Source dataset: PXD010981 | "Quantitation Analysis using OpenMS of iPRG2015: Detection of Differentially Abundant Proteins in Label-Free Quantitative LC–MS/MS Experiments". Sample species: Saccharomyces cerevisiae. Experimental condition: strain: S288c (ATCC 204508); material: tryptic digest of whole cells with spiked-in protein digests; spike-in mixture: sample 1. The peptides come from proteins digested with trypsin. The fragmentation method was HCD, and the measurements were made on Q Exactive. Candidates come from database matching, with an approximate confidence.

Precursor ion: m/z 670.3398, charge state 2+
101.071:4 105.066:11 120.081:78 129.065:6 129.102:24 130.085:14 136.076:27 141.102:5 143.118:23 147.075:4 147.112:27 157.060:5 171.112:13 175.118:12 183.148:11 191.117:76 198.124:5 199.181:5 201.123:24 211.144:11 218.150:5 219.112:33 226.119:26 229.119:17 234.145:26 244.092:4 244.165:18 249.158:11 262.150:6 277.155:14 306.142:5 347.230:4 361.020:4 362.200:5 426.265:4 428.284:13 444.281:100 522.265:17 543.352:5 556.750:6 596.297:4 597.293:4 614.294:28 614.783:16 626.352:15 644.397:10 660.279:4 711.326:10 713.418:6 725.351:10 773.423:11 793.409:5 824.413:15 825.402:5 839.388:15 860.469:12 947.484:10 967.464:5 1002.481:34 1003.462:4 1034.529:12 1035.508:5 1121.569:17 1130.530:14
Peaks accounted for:
- immonium F, 120.081
- y1-H2O, 129.102
- y1-NH3, 130.085
- y1, 147.112
- internal PL-CO, 183.148
- a2, 191.117
- internal TV, 201.123
- internal PL, 211.144
- b2, 219.112
- y2, 234.145
- b3, 306.142
- y3, 347.230
- y4-H2O, 426.265
- y4, 444.281
- y5, 543.352
- y6, 644.397
- y8, 860.469
- y10, 1034.529
- y11, 1121.569
Likeliest peptide: AFSSSSETVPLSK
Match confidence: 0.99
Alternatives: none in contention
Modified residues: none
Chemical formula: C58H94N14O22
Precursor error: -1.2 ppm
Share of listed intensity explained: 50%
Cleavages seen: 9 of 12
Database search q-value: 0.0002
Taxon: Saccharomyces cerevisiae
Precursor neutral mass: 1338.665 Da
Order taken from the database: A1-F2, S6-E7